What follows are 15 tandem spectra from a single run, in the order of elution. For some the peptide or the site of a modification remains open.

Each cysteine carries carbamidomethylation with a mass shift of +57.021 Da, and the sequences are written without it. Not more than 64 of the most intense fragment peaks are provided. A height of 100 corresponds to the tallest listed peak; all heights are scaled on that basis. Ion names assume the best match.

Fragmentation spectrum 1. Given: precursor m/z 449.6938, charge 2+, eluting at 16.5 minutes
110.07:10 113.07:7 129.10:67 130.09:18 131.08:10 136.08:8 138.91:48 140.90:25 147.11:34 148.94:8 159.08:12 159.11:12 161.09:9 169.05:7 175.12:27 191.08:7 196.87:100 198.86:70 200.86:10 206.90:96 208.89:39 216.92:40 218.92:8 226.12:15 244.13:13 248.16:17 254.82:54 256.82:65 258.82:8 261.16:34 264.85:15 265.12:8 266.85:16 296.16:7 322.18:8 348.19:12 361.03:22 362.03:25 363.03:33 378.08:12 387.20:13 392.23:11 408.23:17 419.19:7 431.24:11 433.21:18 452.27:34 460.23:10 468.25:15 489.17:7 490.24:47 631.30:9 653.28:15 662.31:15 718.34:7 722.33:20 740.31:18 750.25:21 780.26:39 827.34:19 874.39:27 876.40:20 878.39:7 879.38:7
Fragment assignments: 147.11 y1 +K, 653.28 y5, 740.31 y6 +S, 827.34 y7 +S, 159.08 b2 +AS, 129.10 y1-H2O, 130.09 y1-NH3, 131.08 a2
Interpretation: ASSPEEEK and a sodium ion in place of a proton (+21.982 Da), position not fixed by the fragments
Confidence in the match: tentative, 40%
Other possibilities: something else - tentative, 60%

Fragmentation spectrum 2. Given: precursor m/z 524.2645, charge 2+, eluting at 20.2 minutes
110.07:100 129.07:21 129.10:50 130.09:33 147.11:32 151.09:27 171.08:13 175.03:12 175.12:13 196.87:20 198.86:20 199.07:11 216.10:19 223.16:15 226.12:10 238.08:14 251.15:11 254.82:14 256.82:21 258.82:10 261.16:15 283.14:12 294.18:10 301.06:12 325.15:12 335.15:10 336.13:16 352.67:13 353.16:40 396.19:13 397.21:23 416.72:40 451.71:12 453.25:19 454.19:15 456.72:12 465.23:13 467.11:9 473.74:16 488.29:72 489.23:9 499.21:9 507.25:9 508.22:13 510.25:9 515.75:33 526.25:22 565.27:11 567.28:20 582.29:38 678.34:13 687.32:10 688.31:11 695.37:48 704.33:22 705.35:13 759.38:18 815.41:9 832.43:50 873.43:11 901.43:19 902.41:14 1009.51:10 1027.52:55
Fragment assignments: 147.11 y1 +K, 261.16 y2 +N, 582.29 y5 +E(na)AV, 695.37 y6 +I, 832.43 y7 +H, 416.72 y7++, 473.74 y8++ +N, 216.10 b2 +TN, 353.16 b3 +H, 688.31 b6 +IE(na)A, 901.43 b8 +VN, 129.10 y1-H2O, 130.09 y1-NH3, 565.27 y5-NH3, 678.34 y6-NH3, 815.41 y7-NH3, 465.23 y8-NH3++, 199.07 b2-NH3, 335.15 b3-H2O, 336.13 b3-NH3, 873.43 a8, 515.75 prec-NH3++, 223.16 int(HI-CO), 251.15 int(HI), 110.07 imm(H)
Interpretation: TNHIEAVNK with a sodium ion in place of a proton (+21.982 Da); the site is not settled
Confidence in the match: good, 90%
Source protein: ATP synthase subunit 4 (ATP4, Q59ZE0)

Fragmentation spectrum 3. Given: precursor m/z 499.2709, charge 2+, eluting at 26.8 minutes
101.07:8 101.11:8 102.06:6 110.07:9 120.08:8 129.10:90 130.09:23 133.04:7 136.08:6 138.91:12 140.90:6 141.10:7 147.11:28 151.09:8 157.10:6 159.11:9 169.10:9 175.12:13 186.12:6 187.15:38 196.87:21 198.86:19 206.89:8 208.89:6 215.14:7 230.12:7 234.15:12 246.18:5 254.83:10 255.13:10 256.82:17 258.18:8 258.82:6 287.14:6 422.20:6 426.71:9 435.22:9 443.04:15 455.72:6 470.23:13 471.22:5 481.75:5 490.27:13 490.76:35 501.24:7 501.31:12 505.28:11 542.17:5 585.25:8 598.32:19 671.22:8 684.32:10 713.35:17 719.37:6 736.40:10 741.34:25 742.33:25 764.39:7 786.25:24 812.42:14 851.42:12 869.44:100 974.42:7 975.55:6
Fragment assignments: 147.11 y1 +K, 234.15 y2 +S, 713.35 y7, 812.42 y8 +V, 869.44 y9 +G, 435.22 y9++, 186.12 b2 +KG, 422.20 b4 +VD(na), 764.39 b8, 851.42 b9 +S, 129.10 y1-H2O, 130.09 y1-NH3, 426.71 y9-NH3++, 169.10 b2-NH3, 101.11 a1, 736.40 a8, 490.27 prec-H2O++, 490.76 prec-NH3++, 230.12 int(AAS)
Interpretation: KGVDAASLSK with a sodium ion in place of a proton (+21.982 Da); the site is not settled
Confidence in the match: good, 90%
Source protein: acetyl-CoA C-acyltransferase (POT1, A0A1D8PRL6)

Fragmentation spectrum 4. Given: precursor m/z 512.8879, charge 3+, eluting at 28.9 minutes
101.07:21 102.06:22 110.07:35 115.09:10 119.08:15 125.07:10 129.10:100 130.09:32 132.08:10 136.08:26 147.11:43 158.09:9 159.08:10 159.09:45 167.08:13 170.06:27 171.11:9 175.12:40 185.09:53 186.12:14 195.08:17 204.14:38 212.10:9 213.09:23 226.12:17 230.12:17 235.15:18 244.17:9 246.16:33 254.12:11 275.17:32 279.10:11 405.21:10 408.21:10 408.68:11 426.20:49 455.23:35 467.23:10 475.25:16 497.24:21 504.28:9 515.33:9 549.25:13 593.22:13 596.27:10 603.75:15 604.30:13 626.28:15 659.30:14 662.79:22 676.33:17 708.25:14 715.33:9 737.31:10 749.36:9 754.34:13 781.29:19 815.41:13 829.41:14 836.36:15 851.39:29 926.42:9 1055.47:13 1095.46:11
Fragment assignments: 147.11 y1 +K, 204.14 y2 +G, 275.17 y3 +A, 475.25 y5 +AE, 626.28 y6 +E(na), 754.34 y7 +Q, 851.39 y8 +P, 426.20 y8++, 1095.46 y10 +ED, 662.79 y12++ +TQ, 213.09 b2 +DP, 129.10 y1-H2O, 130.09 y1-NH3, 186.12 y2-H2O, 737.31 y7-NH3, 603.75 y11-NH3++, 195.08 b2-H2O, 185.09 a2, 101.07 imm(Q), 102.06 imm(E)
Interpretation: DPTQEDPQEAEAGK and a sodium ion in place of a proton (+21.982 Da), position not fixed by the fragments
Confidence in the match: good, 90%
Source protein: Succinate--CoA ligase [ADP-forming] subunit beta, mitochondrial (LSC2, A0A1D8PTB5)

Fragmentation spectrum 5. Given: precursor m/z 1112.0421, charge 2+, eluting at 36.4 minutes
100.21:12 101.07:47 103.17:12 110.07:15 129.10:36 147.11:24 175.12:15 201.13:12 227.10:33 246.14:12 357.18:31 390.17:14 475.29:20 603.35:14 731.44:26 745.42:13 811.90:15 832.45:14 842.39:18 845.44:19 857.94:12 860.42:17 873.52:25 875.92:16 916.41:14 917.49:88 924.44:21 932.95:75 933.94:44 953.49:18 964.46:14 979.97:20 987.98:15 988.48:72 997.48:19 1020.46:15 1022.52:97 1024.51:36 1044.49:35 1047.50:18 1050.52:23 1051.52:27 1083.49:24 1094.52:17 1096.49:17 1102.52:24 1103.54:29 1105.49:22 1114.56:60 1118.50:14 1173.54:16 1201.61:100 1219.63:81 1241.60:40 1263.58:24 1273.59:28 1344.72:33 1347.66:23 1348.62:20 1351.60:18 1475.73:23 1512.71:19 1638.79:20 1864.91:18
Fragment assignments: 147.11 y1 +K, 475.29 y4 +NTL, 603.35 y5 +Q, 731.44 y6 +K, 1347.66 y11, 1475.73 y12 +K, 1638.79 y13 +Y, 1864.91 y15 +PE, 932.95 y15++, 357.18 b3 +LDQ, 1118.50 b9, 129.10 y1-H2O, 875.92 y14-NH3++, 924.44 y15-NH3++, 987.98 y16-H2O++, 988.48 y16-NH3++, 201.13 a2, 1102.52 prec-NH3++, 390.17 int(PEY), 101.07 imm(Q)
Interpretation: LDQPEYKEDEQDKQNTLK at M+2
Confidence in the match: firm, 99%
Source protein: Galactose-1-phosphate uridylyltransferase (GAL7, A0A1D8PCM2)

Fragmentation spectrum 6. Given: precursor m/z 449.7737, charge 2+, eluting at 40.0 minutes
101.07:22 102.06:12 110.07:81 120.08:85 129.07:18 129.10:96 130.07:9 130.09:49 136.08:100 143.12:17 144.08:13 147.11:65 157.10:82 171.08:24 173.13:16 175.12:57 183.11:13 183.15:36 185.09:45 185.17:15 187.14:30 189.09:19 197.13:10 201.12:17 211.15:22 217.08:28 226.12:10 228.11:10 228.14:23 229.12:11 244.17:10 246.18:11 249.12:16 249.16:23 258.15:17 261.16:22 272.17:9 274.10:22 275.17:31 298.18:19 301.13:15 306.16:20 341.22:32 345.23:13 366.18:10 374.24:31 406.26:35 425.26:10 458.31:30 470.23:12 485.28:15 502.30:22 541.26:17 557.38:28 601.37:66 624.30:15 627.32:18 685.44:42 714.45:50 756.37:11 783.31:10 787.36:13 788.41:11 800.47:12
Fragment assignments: 147.11 y1 +K, 275.17 y3 +GA, 374.24 y4 +V, 502.30 y5 +Q, 601.37 y6 +V, 714.45 y7 +L, 406.26 y8++ +P, 185.09 b2 +SP, 298.18 b3 +L, 129.10 y1-H2O, 130.09 y1-NH3, 201.12 y2-NH3, 258.15 y3-NH3, 485.28 y5-NH3, 157.10 a2, 228.14 int(VGA), 341.22 int(LVQ), 101.07 imm(Q)
Interpretation: SPLVQVGAK
Confidence in the match: firm, 99%
Source protein: Mitochondrial outer membrane protein porin (POR1, P83781)

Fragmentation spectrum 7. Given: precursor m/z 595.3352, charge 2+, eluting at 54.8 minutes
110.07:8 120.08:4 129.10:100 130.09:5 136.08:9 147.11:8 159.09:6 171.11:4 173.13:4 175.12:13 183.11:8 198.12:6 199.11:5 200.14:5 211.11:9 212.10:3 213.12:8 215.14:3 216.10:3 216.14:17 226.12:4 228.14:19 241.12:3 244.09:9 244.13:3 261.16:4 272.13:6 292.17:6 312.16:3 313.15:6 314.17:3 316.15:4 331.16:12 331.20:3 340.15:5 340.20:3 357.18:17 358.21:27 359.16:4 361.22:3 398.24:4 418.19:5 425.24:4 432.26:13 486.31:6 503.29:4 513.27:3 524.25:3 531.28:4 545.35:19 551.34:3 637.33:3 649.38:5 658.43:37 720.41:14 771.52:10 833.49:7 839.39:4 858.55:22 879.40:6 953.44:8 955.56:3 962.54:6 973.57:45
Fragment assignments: 147.11 y1 +K, 261.16 y2 +N, 358.21 y3 +P, 486.31 y4 +K, 649.38 y5 +Y, 720.41 y6 +A, 833.49 y7 +L, 962.54 y8 +E, 228.14 b2 +LN, 357.18 b3 +E, 129.10 y1-H2O, 130.09 y1-NH3, 244.13 y2-NH3, 340.20 y3-H2O, 211.11 b2-NH3, 340.15 b3-NH3, 200.14 a2, 314.17 int(ELA), 136.08 imm(Y)
Interpretation: LNELAYKPNK
Confidence in the match: firm, 99%
Source protein: Cytochrome c oxidase subunit (COX13, Q5ALV9)

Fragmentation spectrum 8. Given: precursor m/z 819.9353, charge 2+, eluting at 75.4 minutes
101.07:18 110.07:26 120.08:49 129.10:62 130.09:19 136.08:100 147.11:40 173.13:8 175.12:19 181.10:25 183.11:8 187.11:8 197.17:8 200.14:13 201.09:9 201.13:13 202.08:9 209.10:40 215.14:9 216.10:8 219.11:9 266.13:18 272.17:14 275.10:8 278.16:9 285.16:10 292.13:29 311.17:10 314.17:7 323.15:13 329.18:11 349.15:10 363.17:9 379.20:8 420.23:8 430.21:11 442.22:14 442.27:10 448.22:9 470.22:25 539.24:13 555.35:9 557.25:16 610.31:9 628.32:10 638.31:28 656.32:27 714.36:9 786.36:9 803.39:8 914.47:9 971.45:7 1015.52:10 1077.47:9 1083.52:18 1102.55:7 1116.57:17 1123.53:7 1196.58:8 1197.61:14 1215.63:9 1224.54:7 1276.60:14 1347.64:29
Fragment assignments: 147.11 y1 +K, 278.16 y2 +M, 379.20 y3 +T, 656.32 y5 +NY, 1083.52 y9, 200.14 b2 +KA, 329.18 b3 +E, 442.27 b4 +L, 555.35 b5 +L, 129.10 y1-H2O, 130.09 y1-NH3, 638.31 y5-H2O, 183.11 b2-NH3, 311.17 b3-H2O, 314.17 int(AEL), 349.15 int(ANY), 101.07 imm(Q), 136.08 imm(Y)
Interpretation: KAELLLDQANYTMK at M+1
Confidence in the match: firm, 99%
Source protein: Formin BNI1 (BNI1, Q5AL52)

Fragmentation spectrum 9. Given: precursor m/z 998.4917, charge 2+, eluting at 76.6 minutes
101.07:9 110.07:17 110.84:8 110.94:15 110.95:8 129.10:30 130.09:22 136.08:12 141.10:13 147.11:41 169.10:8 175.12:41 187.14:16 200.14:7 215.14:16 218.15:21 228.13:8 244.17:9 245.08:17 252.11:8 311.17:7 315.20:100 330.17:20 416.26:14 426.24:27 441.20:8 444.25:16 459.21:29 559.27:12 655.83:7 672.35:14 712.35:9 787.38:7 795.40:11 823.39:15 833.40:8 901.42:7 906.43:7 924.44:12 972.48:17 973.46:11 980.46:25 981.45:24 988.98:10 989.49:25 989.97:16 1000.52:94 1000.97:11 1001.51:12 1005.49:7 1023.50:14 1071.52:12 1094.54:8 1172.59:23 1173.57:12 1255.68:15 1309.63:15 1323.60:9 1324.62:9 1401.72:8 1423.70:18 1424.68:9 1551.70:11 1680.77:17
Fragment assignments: 147.11 y1 +K, 218.15 y2 +A, 315.20 y3 +P, 444.25 y4 +E, 559.27 y5 +D, 672.35 y6 +L, 787.38 y7 +D, 901.42 y8 +N, 972.48 y9 +A, 1071.52 y10 +V, 1172.59 y11 +T, 1309.63 y12 +H, 1423.70 y13 +N, 712.35 y13++, 833.40 y15++ +EI, 215.14 b2 +TL, 330.17 b3 +D, 459.21 b4 +E, 823.39 b7 +INH, 924.44 b8 +T, 1023.50 b9 +V, 1094.54 b10 +A, 1323.60 b12 +ND, 1551.70 b14 +LD, 1680.77 b15 +E, 129.10 y1-H2O, 130.09 y1-NH3, 200.14 y2-H2O, 426.24 y4-H2O, 441.20 b4-H2O, 906.43 b8-H2O, 1005.49 b9-H2O, 187.14 a2, 795.40 a7, 988.98 prec-H2O++, 989.49 prec-NH3++, 141.10 int(PA-CO), 169.10 int(PA), 228.13 int(IN), 245.08 int(DE), 252.11 int(NH), 110.07 imm(H)
Interpretation: TLDEINHTVANDLDEPAK at M+1
Confidence in the match: firm, 99%
Source protein: SAM complex subunit (SAM35, A0A1D8PFY3)

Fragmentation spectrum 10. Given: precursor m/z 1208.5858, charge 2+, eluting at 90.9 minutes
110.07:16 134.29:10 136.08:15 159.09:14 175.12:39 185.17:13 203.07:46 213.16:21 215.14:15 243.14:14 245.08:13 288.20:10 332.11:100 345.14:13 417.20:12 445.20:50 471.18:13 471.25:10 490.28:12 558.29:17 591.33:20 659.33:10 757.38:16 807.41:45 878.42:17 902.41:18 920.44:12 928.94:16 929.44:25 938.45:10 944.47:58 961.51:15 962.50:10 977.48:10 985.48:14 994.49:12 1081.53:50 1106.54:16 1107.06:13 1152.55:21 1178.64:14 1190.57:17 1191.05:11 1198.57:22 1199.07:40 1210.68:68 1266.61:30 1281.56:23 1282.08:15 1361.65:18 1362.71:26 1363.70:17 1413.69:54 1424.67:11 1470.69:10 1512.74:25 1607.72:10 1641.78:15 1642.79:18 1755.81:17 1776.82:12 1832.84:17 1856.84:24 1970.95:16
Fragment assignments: 175.12 y1 +R, 288.20 y2 +L, 490.28 y4 +AM, 591.33 y5 +T, 807.41 y7 +SE, 944.47 y8 +H, 1081.53 y9 +H, 1152.55 y10 +A, 1266.61 y11 +N, 1413.69 y12 +F, 1512.74 y13 +V, 1641.78 y14 +E, 1755.81 y15 +N, 878.42 y15++, 1856.84 y16 +T, 928.94 y16++, 985.48 y17++ +L, 1106.54 y19++ +EI, 203.07 b2 +SD, 332.11 b3 +E, 445.20 b4 +I, 558.29 b5 +L, 659.33 b6 +T, 902.41 b8 +NE, 1470.69 b13, 1607.72 b14 +H, 920.44 y16-NH3++, 417.20 a4, 1198.57 prec-H2O++, 1199.07 prec-NH3++, 215.14 int(LT), 243.14 int(EI), 245.08 int(DE), 345.14 int(TNE), 471.25 int(DEIL), 110.07 imm(H), 929.44 y16++ iso1, 1642.79 y14 iso1
Interpretation: SDEILTNEVFNAHHSETAMLR at M+2
Confidence in the match: firm, 99%
Source protein: Glycine cleavage system P protein (GCV2, A0A1D8PE97)

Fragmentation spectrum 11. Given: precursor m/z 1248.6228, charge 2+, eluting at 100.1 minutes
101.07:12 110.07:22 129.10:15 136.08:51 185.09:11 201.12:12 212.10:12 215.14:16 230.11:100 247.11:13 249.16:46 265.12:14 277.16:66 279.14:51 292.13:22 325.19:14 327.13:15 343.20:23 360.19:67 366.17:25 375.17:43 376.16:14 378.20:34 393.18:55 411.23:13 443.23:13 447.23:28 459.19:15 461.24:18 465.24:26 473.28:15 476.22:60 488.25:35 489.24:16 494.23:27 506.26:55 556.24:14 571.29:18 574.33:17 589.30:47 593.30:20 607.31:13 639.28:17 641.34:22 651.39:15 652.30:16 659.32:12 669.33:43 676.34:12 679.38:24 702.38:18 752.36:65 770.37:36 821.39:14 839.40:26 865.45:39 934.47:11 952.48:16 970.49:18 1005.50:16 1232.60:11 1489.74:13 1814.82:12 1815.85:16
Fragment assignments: 1489.74 y13, 1815.85 y16 +PND, 679.38 b6, 1005.50 b9 +PND, 129.10 y1-H2O, 411.23 b4-H2O, 201.12 a2, 651.39 a6, 110.07 imm(H)
Interpretation: IDLSLHPNDPESQ(deam)TEVIETVEK at M+2
Confidence in the match: tentative, 55%
Other possibilities: PKPRYFMQDDDQAIHREPPR - speculative, 15%; something else - speculative, 30%

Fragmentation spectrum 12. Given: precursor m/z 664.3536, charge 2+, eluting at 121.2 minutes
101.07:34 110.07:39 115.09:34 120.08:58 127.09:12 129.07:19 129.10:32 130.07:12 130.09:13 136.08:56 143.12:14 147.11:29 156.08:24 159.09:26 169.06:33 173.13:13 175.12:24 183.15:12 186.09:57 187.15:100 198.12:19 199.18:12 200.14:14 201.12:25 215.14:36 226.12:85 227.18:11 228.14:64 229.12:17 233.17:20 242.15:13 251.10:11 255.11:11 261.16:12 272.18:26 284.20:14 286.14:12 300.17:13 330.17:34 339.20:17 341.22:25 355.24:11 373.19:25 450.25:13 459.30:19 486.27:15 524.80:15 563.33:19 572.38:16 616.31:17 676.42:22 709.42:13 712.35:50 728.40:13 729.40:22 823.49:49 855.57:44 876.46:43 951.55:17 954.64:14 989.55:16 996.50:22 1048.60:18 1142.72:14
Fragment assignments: 175.12 y1 +R, 450.25 y3 +QF, 563.33 y4 +I, 676.42 y5 +L, 823.49 y6 +F, 951.55 y7 +Q, 1048.60 y8 +P, 524.80 y8++, 251.10 a2, 101.07 imm(Q), 120.08 imm(F), 136.08 imm(Y)
Interpretation: YDPQFLIQFR at M+1
Confidence in the match: good, 95%
Source protein: Translation initiation factor eIF4G (TIF4631, A0A1D8PI73)

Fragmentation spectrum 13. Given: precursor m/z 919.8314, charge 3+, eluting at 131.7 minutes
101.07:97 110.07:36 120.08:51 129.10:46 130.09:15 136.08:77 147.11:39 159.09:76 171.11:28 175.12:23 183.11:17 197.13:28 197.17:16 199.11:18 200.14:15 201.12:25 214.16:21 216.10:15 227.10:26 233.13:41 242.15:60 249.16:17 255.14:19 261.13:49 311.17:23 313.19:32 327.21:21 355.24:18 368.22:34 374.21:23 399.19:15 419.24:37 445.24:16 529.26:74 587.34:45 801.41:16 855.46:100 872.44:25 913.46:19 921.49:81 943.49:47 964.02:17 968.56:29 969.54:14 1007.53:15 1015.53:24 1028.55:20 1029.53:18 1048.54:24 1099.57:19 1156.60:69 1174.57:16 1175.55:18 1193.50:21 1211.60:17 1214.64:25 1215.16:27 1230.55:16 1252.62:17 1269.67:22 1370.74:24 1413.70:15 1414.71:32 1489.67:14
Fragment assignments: 175.12 y1 +R, 529.26 y4 +PPC, 855.46 y7 +PTK, 968.56 y8 +L, 964.02 y17++, 1214.64 y21++, 201.12 b2 +LS, 1269.67 y22-H2O++, 183.11 b2-H2O, 311.17 b3-H2O, 327.21 int(PTK), 374.21 int(PYI), 101.07 imm(Q), 136.08 imm(Y)
Interpretation: LSQPYIQTSLTEVTNILPTKPPCR at M+1
Confidence in the match: fair, 75%
Other possibilities: LSQPYIQ(deam)TSLTEVTNILPTKPPCR - speculative, 10%; something else - speculative, 15%
A deamidated peptide is hard to tell from a heavier isotope of the unmodified one.
Source protein: L-serine ammonia-lyase (CHA1, A0A1D8PGA8)

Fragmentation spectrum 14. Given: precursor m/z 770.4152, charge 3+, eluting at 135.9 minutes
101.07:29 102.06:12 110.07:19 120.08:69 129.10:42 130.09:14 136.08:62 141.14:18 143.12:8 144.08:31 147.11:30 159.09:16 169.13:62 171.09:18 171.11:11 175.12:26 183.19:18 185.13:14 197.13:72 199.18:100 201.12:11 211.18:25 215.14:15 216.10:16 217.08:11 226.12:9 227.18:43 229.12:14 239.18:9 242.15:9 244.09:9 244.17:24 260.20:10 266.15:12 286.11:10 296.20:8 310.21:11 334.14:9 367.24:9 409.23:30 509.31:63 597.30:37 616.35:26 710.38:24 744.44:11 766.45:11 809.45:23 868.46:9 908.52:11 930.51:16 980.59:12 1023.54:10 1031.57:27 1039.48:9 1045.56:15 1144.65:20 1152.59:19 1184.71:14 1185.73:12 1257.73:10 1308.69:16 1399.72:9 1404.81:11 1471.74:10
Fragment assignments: 147.11 y1 +K, 260.20 y2 +L, 616.35 y5 +PQM, 744.44 y6 +K, 930.51 y8 +GE, 1031.57 y9 +T, 1144.65 y10 +L, 1257.73 y11 +I, 1404.81 y12 +F, 227.18 b2 +IL, 129.10 y1-H2O, 130.09 y1-NH3, 310.21 b3-H2O, 199.18 a2, 334.14 int(DAF), 101.07 imm(Q), 102.06 imm(E), 120.08 imm(F)
Interpretation: ILTNEDAFFILTGEKPQMLK at M+1
Confidence in the match: fair, 75%
Other possibilities: ILTN(deam)EDAFFILTGEKPQMLK - speculative, 25%
A deamidated peptide is hard to tell from a heavier isotope of the unmodified one.
Source protein: Transcription elongation factor SPT6 (SPT6, Q3MNT0)

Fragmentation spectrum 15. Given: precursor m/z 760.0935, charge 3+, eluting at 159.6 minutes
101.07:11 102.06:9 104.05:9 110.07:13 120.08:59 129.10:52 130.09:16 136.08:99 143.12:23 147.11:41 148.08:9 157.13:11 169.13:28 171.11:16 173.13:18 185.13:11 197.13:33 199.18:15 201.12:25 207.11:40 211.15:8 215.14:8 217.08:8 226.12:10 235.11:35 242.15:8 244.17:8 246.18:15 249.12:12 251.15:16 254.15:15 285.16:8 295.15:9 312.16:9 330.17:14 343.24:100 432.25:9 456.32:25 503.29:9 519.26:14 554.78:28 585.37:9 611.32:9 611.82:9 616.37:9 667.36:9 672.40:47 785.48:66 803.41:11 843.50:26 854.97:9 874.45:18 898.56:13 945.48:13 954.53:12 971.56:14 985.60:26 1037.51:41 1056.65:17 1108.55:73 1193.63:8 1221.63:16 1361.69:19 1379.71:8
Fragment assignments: 147.11 y1 +K, 246.18 y2 +V, 343.24 y3 +P, 456.32 y4 +L, 585.37 y5 +E, 672.40 y6 +S, 785.48 y7 +I, 898.56 y8 +I, 985.60 y9 +S, 1056.65 y10 +A, 235.11 b2 +YA, 667.36 b5 +LYR, 1037.51 b9, 519.26 b9++, 1108.55 b10 +A, 554.78 b10++, 1221.63 b11 +L, 611.32 b11++, 1379.71 b13 +AS, 129.10 y1-H2O, 130.09 y1-NH3, 1361.69 b13-H2O, 207.11 a2, 1193.63 a11, 157.13 int(AL-CO), 169.13 int(PV-CO), 173.13 int(SI-CO), 185.13 int(AL), 197.13 int(PV), 201.12 int(SI), 211.15 int(LP), 217.08 int(SE), 312.16 int(ISE-H2O), 330.17 int(ISE), 102.06 imm(E), 136.08 imm(Y), 611.82 b11++ iso1
Interpretation: YALYRPSADALASIISELPVK at M+1
Confidence in the match: firm, 99%

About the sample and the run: Species sampled: Candida albicans. Conditions of this sample: material: isolated mitochondria; extract: FASP trypsin digest. Protease for the digest: trypsin. Data were collected with HCD fragmentation on LTQ Orbitrap Elite.